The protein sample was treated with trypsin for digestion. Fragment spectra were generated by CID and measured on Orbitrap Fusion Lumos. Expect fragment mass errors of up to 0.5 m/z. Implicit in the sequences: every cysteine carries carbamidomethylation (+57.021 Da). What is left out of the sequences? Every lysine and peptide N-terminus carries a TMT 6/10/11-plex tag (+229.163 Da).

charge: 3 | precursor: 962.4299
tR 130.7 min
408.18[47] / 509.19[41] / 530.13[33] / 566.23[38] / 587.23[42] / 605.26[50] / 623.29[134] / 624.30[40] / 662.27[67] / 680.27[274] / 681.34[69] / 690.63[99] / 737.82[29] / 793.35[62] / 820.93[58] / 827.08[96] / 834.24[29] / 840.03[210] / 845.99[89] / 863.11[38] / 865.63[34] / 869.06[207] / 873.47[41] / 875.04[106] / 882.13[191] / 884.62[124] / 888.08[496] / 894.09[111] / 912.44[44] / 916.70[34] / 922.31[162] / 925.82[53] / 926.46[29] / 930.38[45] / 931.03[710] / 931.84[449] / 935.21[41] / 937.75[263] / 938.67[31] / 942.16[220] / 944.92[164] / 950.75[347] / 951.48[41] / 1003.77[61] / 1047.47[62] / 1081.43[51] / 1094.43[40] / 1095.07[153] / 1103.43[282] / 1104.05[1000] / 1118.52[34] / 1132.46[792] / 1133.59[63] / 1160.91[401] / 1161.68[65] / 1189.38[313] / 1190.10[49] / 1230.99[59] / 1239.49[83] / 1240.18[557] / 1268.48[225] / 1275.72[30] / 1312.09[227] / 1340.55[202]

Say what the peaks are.
- 408.18: y(5)
- 566.23: y(7)
- 605.26: y(8)-H2O
- 623.29: y(8)
- 624.30: y(8) iso1
- 662.27: y(9)-H2O
- 680.27: y(9)
- 681.34: y(9) iso1
- 793.35: y(10)
- 884.62: b(13)^2+
- 894.09: y(19)-H2O^2+
- 935.21: b(14)^2+
- 1081.43: b(7)
- 1103.43: b(17)^2+
- 1118.52: y(13)
- 1132.46: b(18)^2+
- 1160.91: b(19)^2+
- 1189.38: b(20)^2+
- 1239.49: b(21)^2+
- 1268.48: b(22)^2+
- 1312.09: b(23)^2+
- 1340.55: b(24)^2+

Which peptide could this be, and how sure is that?
EAESCDCLQGFQLTHSLGGGTGSGMG (confidence 0.99)

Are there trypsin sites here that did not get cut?
No missed sites.

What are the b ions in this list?
b7, b13, b14, b17, b18, b19, b20, b21, b22, b23 and b24.

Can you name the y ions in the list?
y5, y7, y8, y9, y10 and y13.